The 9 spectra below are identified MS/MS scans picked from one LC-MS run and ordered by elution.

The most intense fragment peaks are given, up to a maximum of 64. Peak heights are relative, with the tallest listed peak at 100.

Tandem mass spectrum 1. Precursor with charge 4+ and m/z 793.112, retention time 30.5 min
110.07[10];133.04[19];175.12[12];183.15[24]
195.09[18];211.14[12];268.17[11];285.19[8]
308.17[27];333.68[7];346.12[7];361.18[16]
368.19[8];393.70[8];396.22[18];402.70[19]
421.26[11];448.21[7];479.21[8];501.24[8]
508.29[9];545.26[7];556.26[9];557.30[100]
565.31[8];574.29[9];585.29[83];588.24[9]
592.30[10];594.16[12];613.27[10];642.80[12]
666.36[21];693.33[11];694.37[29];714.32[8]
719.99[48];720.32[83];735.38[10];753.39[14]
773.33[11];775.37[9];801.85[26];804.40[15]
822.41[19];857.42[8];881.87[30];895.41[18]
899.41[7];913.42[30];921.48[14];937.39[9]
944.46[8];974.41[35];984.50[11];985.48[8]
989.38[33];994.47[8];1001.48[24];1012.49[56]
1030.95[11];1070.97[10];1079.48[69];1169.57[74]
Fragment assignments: 110.07: immonium H, 133.04: immonium C(cam), 175.12: y1, 183.15: int. PL-CO, 195.09: b2, 211.14: int. PL, 268.17: int. PLG, 308.17: b3, 333.68: b7++, 346.12: int. GQC(+57.02), 361.18: y3, 368.19: b8-H2O++, 396.22: int. PLGQ, 421.26: b4, 448.21: b9-H2O++, 501.24: y9++, 508.29: b5, 556.26: int. PLGQC(+57.02), 557.30: y5, 565.31: b6, 585.29: y11++, 588.24: y16+++, 613.27: int. PLGQC(+57.02)G, 642.80: y12++, 666.36: b7, 693.33: y13++, 694.37: y6, 719.99: y20+++, 720.32: y20+++ 13C, 735.38: b8-H2O, 753.39: b8, 775.37: b15-H2O++, 801.85: y15++, 857.42: y7, 881.87: y16++, 895.41: b9-H2O, 913.42: b9, 937.39: y17-NH3++, 944.46: y8, 974.41: y18++, 984.50: a10, 994.47: b10-H2O, 1001.48: y9, 1012.49: b10, 1030.95: y19++, 1070.97: y20-NH3++, 1079.48: y20++, 1169.57: y11
Leading candidate: GHILSGTSC(+57.02)VPLGQC(+57.02)GC(+57.02)TDPAGSYHPVGER
Confidence: 0.99
Modifications: carbamidomethylation on C9, carbamidomethylation on C15 and carbamidomethylation on C17; Share of listed intensity explained: 85%; Observed mass: 3168.419 Da

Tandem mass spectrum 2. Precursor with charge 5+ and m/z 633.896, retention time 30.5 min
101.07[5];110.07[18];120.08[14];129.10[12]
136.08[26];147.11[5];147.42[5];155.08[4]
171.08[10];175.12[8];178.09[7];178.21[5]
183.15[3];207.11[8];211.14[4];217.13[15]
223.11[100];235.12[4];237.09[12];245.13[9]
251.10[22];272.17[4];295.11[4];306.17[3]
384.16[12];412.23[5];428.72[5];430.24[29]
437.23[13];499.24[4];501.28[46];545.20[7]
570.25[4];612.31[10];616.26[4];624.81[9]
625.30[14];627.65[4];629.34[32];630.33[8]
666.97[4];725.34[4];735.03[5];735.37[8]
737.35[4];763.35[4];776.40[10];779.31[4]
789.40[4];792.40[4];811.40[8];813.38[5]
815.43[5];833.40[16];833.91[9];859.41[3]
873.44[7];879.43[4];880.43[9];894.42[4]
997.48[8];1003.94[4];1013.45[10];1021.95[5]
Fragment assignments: 101.07: immonium Q, 110.07: immonium H, 120.08: immonium F, 136.08: immonium Y, 175.12: y1, 207.11: y4-NH3++, 217.13: int. PF-CO, 223.11: a2, 235.12: int. PH, 245.13: int. PF, 251.10: b2, 272.17: y2, 295.11: int. FM(+15.99), 306.17: y6-H2O++, 412.23: y4-H2O, 428.72: y8-NH3++, 430.24: y4, 437.23: y8++, 501.28: y5, 545.20: int. YSFM(+15.99), 612.31: y6-NH3, 629.34: y6, 776.40: y7, 894.42: y25+++
Leading candidate: SYSFM(+15.99)PHYPSSSLSSGHVHSTPFQAGTPR
Confidence: 0.90
Modifications: oxidation on M5; Share of listed intensity explained: 61%; Observed mass: 3164.444 Da

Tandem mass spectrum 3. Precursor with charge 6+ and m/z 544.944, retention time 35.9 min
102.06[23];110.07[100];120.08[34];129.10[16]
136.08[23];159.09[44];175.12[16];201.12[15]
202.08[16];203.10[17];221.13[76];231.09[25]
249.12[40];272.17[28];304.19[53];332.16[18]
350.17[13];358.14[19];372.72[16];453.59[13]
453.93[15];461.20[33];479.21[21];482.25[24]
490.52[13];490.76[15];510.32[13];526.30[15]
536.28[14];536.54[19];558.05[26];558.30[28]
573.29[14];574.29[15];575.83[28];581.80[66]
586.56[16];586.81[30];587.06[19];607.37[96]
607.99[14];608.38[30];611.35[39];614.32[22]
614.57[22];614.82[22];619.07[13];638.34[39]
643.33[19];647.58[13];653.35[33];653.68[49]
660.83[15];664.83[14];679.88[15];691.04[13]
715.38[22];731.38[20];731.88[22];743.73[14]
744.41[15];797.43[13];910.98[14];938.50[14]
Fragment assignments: 102.06: immonium E, 110.07: immonium H, 120.08: immonium F, 136.08: immonium Y, 175.12: y1, 201.12: int. LS, 202.08: int. SN, 203.10: int. TE-CO, 221.13: a2, 231.09: int. TE, 249.12: b2, 304.19: y5++, 332.16: b3-H2O, 350.17: b3, 358.14: int. NEN, 372.72: y6++, 453.59: y12+++, 453.93: y12+++ 13C, 461.20: b4-H2O, 479.21: b4, 510.32: y4, 526.30: y9++, 574.29: b5-H2O, 575.83: y10++, 607.37: y5, 611.35: y11++, 653.35: y17+++, 653.68: y17+++ 13C, 679.88: y12++, 691.04: y18+++, 743.73: y20+++, 910.98: y16++, 938.50: y8
Leading candidate: TFTELSNENSALHEVYAHAVLGHHPHVVR
Confidence: 0.99
Modifications: none; Share of listed intensity explained: 58%; Observed mass: 3263.620 Da

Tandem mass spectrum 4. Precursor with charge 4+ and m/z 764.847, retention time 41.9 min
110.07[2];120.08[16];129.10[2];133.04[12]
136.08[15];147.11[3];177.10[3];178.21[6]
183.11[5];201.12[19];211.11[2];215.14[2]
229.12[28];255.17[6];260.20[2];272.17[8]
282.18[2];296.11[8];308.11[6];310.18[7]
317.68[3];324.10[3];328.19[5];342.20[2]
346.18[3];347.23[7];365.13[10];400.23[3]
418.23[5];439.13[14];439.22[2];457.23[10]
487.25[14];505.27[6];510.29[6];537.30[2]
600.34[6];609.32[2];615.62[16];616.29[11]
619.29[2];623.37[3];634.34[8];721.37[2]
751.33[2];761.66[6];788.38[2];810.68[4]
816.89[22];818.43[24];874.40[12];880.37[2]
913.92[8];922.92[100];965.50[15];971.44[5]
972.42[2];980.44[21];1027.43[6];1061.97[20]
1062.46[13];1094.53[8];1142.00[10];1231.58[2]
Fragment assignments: 110.07: immonium H, 120.08: immonium F, 133.04: immonium C(cam), 136.08: immonium Y, 201.12: a2, 211.11: b2-H2O, 229.12: b2, 272.17: y2, 296.11: int. C(+57.02)Y-CO, 308.11: int. FC(+57.02), 310.18: b3-H2O, 317.68: y5++, 324.10: int. C(+57.02)Y, 328.19: b3, 342.20: int. VEL, 365.13: int. GFC(+57.02), 400.23: y3, 439.13: int. C(+57.02)YD, 439.22: b4-H2O, 457.23: b4, 609.32: b6-H2O, 615.62: y16+++, 616.29: y10++, 634.34: y5, 721.37: y6, 761.66: y19+++, 788.38: y13++, 810.68: y20+++, 816.89: y14++, 818.43: y7, 874.40: y15++, 913.92: y16-H2O++, 922.92: y16++, 965.50: y8, 971.44: y17-H2O++, 980.44: y17++, 1061.97: y18++, 1062.46: y18++ 13C, 1094.53: y9, 1142.00: y19++, 1231.58: y10
Leading candidate: EVVELGFC(+57.02)YDPDGGTWHEFPSPHQPR
Confidence: 0.99
Modifications: carbamidomethylation on C8; Share of listed intensity explained: 83%; Observed mass: 3055.359 Da

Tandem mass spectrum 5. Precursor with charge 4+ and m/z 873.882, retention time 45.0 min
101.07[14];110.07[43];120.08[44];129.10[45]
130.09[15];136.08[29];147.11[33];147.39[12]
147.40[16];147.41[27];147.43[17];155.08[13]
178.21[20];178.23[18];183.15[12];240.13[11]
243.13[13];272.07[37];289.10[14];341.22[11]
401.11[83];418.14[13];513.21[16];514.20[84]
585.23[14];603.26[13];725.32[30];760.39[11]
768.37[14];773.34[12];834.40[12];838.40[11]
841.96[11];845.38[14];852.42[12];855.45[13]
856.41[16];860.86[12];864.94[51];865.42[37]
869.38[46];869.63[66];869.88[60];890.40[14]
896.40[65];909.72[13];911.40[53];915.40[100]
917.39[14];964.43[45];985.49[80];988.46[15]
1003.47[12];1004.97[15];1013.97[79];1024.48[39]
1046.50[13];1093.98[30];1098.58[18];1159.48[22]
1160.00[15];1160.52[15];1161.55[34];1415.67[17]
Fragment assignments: 101.07: a1, 110.07: immonium H, 120.08: immonium F, 129.10: y1-H2O, 130.09: y1-NH3, 147.11: y1, 155.08: int. GP, 243.13: int. EL, 272.07: b2-NH3, 289.10: b2, 341.22: int. INI, 401.11: b3-NH3, 418.14: b3, 513.21: b4-H2O, 514.20: b4-NH3, 585.23: b5-NH3, 725.32: y6, 773.34: y18+++, 869.38: precursor-H2O++++, 869.63: precursor-NH3++++, 869.88: precursor-NH3++++ 13C, 896.40: y22+++, 911.40: y7, 915.40: y23+++, 964.43: b17++, 1004.97: y16-H2O++, 1013.97: y16++, 1024.48: y8, 1093.98: y17++, 1161.55: y9
Leading candidate: QC(+57.02)ELAFGPGSQMC(+57.02)PHINIC(+57.02)MHLWC(+57.02)TSTEK
Confidence: 0.90
Modifications: carbamidomethylation on C2, carbamidomethylation on C13, carbamidomethylation on C19 and carbamidomethylation on C24; Share of listed intensity explained: 65%; Observed mass: 3491.499 Da

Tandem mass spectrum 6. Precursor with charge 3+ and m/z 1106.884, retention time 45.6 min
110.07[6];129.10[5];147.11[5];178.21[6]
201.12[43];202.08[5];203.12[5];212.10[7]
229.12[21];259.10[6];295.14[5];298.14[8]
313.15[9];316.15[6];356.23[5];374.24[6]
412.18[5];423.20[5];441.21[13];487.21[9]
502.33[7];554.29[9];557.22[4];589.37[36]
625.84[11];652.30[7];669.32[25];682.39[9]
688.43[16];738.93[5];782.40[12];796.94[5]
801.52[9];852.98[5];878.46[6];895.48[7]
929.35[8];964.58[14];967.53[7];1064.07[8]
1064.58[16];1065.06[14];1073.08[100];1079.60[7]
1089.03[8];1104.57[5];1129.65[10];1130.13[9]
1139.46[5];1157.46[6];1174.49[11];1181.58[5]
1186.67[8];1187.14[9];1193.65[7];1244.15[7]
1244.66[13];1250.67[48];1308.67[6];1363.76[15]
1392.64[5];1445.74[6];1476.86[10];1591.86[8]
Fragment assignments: 129.10: y1-H2O, 147.11: y1, 201.12: a2, 202.08: int. SN, 212.10: int. PN, 229.12: b2, 259.10: int. SNG, 295.14: int. PNT-H2O, 298.14: b3-H2O, 313.15: int. PNT, 316.15: b3, 356.23: y3-H2O, 374.24: y3, 412.18: b4-H2O, 441.21: int. PNTQ, 487.21: b5, 502.33: y4, 554.29: int. PNTQL, 557.22: b6-NH3, 589.37: y5, 625.84: y11++, 669.32: int. PNTQLD, 682.39: y12++, 688.43: y6, 738.93: y13++, 801.52: y7, 852.98: y15++, 929.35: b9-H2O, 964.58: y8, 967.53: y17++, 1064.07: y19-H2O++, 1064.58: y19-NH3++, 1065.06: y19-NH3++ 13C, 1073.08: y19++, 1079.60: y9, 1157.46: b11-NH3, 1174.49: b11, 1193.65: y10, 1244.15: y22++, 1244.66: y22++ 13C, 1250.67: y11, 1308.67: y23++, 1363.76: y12, 1476.86: y13, 1591.86: y14
Leading candidate: DLSNGSEEDNLPNTQLDLLGNDYLVSKQVK
Confidence: 0.99
Modifications: none; Share of listed intensity explained: 83%; Observed mass: 3317.630 Da

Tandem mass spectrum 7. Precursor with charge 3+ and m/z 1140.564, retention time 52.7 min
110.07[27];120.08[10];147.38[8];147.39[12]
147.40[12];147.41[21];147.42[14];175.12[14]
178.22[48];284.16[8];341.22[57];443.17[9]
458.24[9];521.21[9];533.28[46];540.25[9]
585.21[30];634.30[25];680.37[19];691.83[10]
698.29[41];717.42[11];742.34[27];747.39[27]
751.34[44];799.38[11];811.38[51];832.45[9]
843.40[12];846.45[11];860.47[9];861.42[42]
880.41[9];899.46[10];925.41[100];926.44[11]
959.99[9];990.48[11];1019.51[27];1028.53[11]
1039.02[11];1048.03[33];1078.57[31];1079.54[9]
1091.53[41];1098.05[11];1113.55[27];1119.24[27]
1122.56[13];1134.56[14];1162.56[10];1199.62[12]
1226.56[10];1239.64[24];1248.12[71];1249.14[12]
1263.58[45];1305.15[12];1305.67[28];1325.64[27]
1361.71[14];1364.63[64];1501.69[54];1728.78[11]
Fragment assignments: 110.07: immonium H, 120.08: immonium F, 175.12: y1, 341.22: int. NLL, 458.24: int. PGFVG, 521.21: b5-CH4SO, 533.28: y4, 540.25: b10++, 585.21: b5, 634.30: b6-CH4SO, 680.37: y5, 691.83: b13++, 698.29: b6, 742.34: y12-H2O++, 747.39: b7-CH4SO, 751.34: y12++, 799.38: y13-NH3++, 811.38: b7, 843.40: y6, 861.42: b8-CH4SO, 925.41: b8, 959.99: b18++, 990.48: y7, 1019.51: y17++, 1028.53: b19++, 1039.02: y18-H2O++, 1048.03: y18++, 1091.53: y8, 1134.56: precursor-H2O+++, 1162.56: y20-NH3++, 1199.62: y21++, 1226.56: b11, 1239.64: y22-NH3++, 1248.12: y22++, 1263.58: y10, 1305.15: y23++, 1305.67: y23++ 13C, 1325.64: b12, 1361.71: y24++, 1364.63: y11, 1501.69: y12, 1728.78: y14
Leading candidate: M(+15.99)GEHNLLNPGFVGPLVNIHTGDTFYFPNFR
Confidence: 0.99
Modifications: oxidation on M1; Share of listed intensity explained: 78%; Observed mass: 3418.670 Da

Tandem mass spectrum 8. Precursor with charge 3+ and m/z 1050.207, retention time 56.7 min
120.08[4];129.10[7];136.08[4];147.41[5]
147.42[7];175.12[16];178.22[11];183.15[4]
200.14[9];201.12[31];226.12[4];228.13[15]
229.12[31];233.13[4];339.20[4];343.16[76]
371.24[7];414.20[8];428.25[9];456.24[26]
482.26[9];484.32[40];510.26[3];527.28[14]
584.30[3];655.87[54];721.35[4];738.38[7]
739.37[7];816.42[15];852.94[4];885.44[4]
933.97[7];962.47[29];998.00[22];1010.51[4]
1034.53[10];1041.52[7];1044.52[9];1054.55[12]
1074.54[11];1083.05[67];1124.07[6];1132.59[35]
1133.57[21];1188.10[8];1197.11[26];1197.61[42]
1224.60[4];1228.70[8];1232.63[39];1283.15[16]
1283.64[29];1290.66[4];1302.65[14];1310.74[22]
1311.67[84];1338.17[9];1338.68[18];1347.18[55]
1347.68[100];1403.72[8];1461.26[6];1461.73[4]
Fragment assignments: 120.08: immonium F, 136.08: immonium Y, 175.12: y1, 200.14: int. LN-CO, 201.12: a2, 228.13: int. LN, 229.12: b2, 343.16: b3, 371.24: y3, 428.25: a4, 456.24: b4, 484.32: y4, 510.26: b5-NH3, 527.28: b5, 584.30: b6, 655.87: y11++, 738.38: b8-H2O, 739.37: b8-NH3, 885.44: b9, 933.97: y15++, 962.47: y16++, 998.00: y17++, 1041.52: b11, 1044.52: precursor-NH3+++, 1054.55: y18++, 1074.54: y19-NH3++, 1083.05: y19++, 1132.59: y20++, 1188.10: y21-H2O++, 1197.11: y21++, 1197.61: y21++ 13C, 1232.63: y22++, 1283.15: y23++, 1283.64: y23++ 13C, 1302.65: y24-H2O++, 1310.74: y11, 1311.67: y24++, 1338.17: y25-H2O++, 1338.68: y25-NH3++, 1347.18: y25++, 1347.68: y25++ 13C, 1403.72: y26++
Leading candidate: DLNLAGTAEVGLAGYFMDHTVAFRDLPVR
Confidence: 0.90
Modifications: none; Share of listed intensity explained: 87%; Observed mass: 3147.599 Da

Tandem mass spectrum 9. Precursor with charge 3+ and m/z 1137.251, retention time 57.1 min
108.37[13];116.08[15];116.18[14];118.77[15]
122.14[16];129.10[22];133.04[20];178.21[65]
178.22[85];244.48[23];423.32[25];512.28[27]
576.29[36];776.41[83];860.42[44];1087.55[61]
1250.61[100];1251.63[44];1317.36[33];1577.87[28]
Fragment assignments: 129.10: y1-H2O, 133.04: immonium C(cam), 512.28: y4, 576.29: b4, 776.41: b6, 860.42: b15++, 1087.55: y9, 1250.61: y10, 1577.87: y13
Leading candidate: KNWFSLPVTATAENC(+57.02)ILTIYPYMAIHLDK
Confidence: 0.90
Modifications: carbamidomethylation on C15; Share of listed intensity explained: 55%; Observed mass: 3408.731 Da

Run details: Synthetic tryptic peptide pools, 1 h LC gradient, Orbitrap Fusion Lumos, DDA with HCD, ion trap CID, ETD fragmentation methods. Sample conditions: run type: standard; material: synthetic tryptic peptide pool. How were the ions fragmented? By HCD. Sample: chemically synthesised peptides.